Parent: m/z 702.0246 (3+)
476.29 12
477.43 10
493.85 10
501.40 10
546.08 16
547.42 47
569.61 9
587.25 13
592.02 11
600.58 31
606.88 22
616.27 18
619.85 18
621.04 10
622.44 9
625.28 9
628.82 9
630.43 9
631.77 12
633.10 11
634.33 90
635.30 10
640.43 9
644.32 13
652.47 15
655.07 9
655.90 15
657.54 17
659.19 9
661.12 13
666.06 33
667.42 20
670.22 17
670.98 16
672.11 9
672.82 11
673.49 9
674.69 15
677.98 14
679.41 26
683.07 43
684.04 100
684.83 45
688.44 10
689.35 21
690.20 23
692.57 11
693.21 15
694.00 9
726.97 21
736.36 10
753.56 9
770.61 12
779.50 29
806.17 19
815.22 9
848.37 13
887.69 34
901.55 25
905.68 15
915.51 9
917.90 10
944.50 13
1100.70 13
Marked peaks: 476.29: y4, 547.42: y5, 600.58: b11^2+, 628.82: b12^2+, 634.33: y6, 635.30: y6 M+1, 673.49: b6, 679.41: b13^2+, 779.50: b15^2+, 815.22: b16^2+, 848.37: y8, 901.55: b8, 905.68: y9, 1100.70: b10
Top candidate: KINTSEEVAQVGTISAN[Deamidated]GER, probability 85% or none of these, probability 15%
Theoretical neutral mass: 2103.0444 Da; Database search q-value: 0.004; Order taken from the database: K1-E6, E7-V8, A9-Q10, N17-R20

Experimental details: The protein sample was treated with trypsin for digestion. Tandem mass spectra were obtained on LTQ Orbitrap Elite. Fragment tolerance: 0.5 m/z.